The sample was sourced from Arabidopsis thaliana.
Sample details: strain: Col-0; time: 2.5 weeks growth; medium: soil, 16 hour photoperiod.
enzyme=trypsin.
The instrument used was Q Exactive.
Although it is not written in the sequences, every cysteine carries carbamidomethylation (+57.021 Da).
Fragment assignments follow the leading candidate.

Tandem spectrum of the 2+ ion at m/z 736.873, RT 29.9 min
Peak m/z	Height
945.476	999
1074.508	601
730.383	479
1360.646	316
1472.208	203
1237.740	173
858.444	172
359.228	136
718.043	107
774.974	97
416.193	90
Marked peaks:
* 730.383 = y6
* 858.444 = y7
* 945.476 = y8
* 1074.508 = y9
Possible sequences:
  IGDLESQNQELAR (confidence 90%)
Mods: none
Explained intensity: 67%
Backbone bonds with an ion: 4 of 12
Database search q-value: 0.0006
Observed mass: 1471.731 Da